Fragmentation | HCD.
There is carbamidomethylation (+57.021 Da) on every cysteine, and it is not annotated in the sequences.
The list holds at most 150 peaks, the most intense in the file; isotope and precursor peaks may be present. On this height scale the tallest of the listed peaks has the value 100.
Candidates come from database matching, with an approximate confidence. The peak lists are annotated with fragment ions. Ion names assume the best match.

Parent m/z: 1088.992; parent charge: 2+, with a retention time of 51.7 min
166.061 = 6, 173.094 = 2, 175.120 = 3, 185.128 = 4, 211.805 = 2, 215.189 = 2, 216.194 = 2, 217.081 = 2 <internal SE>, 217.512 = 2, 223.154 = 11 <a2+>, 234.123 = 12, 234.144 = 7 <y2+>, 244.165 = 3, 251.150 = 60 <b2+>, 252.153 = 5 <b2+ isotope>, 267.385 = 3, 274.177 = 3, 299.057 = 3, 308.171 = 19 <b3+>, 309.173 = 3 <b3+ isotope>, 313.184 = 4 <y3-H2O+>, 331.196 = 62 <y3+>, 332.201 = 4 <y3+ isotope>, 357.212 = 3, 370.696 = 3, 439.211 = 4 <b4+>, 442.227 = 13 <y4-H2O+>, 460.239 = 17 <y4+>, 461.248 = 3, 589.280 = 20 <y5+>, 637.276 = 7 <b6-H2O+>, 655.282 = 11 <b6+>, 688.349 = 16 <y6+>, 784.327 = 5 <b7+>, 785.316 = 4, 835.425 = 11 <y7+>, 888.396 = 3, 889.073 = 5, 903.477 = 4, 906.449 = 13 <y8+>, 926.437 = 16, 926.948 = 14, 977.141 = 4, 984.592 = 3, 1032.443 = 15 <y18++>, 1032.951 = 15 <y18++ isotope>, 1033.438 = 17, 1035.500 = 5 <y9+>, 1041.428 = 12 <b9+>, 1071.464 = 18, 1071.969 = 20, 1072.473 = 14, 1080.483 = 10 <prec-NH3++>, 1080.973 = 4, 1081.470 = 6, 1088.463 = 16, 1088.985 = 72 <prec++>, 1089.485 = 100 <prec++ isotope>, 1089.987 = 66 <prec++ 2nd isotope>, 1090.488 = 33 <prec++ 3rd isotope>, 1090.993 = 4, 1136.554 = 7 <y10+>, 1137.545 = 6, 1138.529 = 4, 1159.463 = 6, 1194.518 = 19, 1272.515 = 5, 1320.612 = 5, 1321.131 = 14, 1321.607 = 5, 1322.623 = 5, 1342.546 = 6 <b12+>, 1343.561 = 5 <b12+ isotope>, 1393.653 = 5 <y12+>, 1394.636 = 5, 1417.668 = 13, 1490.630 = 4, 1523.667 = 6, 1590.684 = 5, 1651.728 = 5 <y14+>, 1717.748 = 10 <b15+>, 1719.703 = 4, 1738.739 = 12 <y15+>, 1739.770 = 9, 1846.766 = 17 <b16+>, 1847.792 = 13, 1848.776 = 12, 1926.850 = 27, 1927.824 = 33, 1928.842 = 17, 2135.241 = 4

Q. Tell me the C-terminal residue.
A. Lysine, K.

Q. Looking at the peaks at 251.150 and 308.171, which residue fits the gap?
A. The residue matching the gap of 57.021 is glycine (G), residue mass 57.021.

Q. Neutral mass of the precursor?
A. First m/z − 1.00728, then × 2: 2175.969 Da.

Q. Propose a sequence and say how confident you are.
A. LHGMSEEQETEAFVEEPSK
ID confidence: almost certain
Other contenders: none

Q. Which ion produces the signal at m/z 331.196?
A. The peak at m/z 331.196 belongs to y3+, i.e. the last 3 residues (PSK), charge 1+.

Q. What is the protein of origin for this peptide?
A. U2 snRNP-associated SURP motif-containing protein (U2SURP, O15042), residues 512 to 530.